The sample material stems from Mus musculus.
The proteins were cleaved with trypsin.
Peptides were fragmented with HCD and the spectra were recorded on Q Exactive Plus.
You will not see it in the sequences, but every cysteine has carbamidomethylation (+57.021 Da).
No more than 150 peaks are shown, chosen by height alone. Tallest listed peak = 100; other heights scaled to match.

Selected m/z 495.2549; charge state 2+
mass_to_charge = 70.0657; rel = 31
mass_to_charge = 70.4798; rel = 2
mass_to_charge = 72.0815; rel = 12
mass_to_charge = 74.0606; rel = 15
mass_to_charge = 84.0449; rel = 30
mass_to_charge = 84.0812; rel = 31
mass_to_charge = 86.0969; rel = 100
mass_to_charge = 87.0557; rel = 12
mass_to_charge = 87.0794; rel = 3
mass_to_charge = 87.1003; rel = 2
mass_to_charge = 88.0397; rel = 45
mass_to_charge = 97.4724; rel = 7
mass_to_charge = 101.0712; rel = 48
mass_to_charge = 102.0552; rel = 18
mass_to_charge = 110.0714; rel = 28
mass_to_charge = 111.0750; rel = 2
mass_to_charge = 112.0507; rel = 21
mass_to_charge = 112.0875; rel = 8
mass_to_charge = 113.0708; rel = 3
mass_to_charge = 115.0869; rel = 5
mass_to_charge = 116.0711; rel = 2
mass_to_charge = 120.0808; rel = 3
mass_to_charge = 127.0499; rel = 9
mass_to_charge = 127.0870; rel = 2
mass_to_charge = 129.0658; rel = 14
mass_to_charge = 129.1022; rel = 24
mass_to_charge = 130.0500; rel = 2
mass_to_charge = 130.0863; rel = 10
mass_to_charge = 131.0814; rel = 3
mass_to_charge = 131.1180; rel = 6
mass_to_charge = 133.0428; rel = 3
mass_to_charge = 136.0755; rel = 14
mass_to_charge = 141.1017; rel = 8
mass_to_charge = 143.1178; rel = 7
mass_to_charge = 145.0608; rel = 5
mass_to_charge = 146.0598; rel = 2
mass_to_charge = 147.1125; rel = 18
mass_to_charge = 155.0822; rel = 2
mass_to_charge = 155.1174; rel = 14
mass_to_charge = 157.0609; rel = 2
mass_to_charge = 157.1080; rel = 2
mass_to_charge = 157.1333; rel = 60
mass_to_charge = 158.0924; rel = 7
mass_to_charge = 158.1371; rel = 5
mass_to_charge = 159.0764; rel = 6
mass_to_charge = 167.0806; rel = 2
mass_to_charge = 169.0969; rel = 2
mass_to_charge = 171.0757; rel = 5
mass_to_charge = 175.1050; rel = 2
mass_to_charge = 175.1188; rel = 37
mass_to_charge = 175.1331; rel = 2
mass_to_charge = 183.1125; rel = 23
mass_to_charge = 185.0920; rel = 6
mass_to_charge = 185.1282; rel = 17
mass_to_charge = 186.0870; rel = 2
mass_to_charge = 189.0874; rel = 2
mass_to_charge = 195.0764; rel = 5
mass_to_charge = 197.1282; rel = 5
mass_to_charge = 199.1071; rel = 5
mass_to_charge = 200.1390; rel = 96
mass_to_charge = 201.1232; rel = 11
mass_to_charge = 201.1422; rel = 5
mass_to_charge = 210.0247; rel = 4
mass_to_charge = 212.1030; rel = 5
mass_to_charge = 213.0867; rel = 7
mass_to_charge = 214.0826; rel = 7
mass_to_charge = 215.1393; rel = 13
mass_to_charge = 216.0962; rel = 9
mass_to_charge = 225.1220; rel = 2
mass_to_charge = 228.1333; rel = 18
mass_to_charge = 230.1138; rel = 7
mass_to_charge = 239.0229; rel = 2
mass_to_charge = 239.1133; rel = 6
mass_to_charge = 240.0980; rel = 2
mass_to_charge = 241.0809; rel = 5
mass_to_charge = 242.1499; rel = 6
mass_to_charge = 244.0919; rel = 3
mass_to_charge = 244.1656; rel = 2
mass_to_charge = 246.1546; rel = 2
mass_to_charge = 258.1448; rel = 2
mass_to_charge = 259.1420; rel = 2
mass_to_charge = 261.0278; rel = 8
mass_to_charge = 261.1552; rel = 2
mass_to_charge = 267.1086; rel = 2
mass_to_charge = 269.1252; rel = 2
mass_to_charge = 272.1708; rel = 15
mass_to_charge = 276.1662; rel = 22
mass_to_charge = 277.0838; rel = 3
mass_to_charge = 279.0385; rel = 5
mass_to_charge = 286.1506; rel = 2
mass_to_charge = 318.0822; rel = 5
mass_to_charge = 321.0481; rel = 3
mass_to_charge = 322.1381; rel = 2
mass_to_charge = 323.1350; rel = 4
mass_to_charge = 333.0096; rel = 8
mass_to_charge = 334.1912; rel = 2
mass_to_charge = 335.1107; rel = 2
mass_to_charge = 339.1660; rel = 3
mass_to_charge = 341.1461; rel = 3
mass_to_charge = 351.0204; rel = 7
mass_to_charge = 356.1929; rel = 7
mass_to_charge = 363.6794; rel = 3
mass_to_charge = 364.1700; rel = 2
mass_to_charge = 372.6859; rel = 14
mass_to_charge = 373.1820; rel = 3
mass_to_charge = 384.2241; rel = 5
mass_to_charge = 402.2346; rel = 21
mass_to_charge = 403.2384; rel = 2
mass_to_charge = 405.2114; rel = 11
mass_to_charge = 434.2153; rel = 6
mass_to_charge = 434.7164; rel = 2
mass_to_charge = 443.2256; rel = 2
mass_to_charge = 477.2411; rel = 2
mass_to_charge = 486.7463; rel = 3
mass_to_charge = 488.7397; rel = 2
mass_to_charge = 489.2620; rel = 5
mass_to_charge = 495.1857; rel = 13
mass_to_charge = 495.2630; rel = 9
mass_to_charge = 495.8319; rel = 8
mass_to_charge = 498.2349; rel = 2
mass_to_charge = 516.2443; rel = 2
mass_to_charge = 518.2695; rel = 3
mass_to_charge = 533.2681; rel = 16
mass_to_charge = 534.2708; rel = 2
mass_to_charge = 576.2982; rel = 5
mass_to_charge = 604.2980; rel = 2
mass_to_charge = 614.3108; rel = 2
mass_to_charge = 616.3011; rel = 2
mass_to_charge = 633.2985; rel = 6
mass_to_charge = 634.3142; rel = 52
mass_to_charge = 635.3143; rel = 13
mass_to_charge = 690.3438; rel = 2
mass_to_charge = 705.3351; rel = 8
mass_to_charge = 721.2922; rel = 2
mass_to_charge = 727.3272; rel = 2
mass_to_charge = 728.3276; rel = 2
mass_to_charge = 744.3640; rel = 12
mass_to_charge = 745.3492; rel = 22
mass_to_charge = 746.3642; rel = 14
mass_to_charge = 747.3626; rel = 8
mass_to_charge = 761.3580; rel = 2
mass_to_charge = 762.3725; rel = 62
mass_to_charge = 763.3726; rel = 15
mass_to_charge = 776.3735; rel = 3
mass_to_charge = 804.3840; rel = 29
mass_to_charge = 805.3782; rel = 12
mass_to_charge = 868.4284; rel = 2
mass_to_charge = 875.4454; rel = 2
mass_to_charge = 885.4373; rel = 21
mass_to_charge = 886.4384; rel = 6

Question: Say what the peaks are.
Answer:
y1 +R: 175.1188
y2 +T: 276.1662
y3 +E: 405.2114
y4 +Q: 533.2681
y5 +T: 634.3142
y6 +Q: 762.3725
b2 +NL: 228.1333
b3 +Q: 356.1929
y1-H2O: 157.1080
y1-NH3: 158.0924
y2-NH3: 259.1420
y4-NH3: 516.2443
y5-H2O: 616.3011
y6-H2O: 744.3640
y6-NH3: 745.3492
y6-H2O++: 372.6859
b3-NH3: 339.1660
a1: 87.0557
a2: 200.1390
T immonium: 74.0606
E-H2O immonium: 84.0449
L/I immonium: 86.0969
Q immonium: 101.0712
E immonium: 102.0552
R-NH3 immonium: 112.0875
L/I immonium iso1: 87.1003
a2 iso1: 201.1422
y4 iso1: 534.2708
y5 iso1: 635.3143
y6 iso1: 763.3726

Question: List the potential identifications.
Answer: NLQTQETR
Estimated probability: 99%

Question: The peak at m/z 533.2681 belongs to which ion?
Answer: Peak at m/z 533.2681, assigned y4: the last 4 residues (QETR), charge 1+.

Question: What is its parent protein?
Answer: Receptor-type tyrosine-protein phosphatase-like N (Ptprn, Q60673), residues 858 to 865.

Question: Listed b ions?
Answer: b2 and b3.

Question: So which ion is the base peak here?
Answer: The ion at m/z 86.0969 is L/I immonium, corresponding to the immonium ion of leucine or isoleucine.